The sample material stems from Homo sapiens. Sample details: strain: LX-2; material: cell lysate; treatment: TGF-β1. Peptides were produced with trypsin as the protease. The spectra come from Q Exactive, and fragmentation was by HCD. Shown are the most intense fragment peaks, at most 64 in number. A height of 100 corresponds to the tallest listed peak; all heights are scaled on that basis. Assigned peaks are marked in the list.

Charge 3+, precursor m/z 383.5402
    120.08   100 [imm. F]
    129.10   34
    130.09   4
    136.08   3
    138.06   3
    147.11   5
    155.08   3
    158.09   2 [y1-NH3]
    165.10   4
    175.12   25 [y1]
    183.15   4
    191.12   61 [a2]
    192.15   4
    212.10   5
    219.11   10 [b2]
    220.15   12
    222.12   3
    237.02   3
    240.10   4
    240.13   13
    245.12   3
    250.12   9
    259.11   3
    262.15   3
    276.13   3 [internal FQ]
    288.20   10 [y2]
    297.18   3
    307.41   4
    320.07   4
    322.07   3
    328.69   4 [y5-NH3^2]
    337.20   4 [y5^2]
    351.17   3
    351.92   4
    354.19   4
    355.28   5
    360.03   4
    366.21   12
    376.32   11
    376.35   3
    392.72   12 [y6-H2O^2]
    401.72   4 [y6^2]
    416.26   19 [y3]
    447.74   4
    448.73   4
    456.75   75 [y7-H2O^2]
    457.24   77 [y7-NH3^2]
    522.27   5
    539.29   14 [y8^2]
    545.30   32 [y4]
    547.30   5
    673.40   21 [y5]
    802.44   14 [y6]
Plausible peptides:
1. AFQEKEQLR (99%)
Modified residues: none | Precursor mass error: +0.2 ppm | Share of listed intensity explained: 71% | Bonds covered: 8 of 8 | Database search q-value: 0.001 | Protein match: Kinesin-like protein KIF15 (KIF15, Q9NS87) | Observed mass: 1147.599 Da | Residues the ladder does not order: none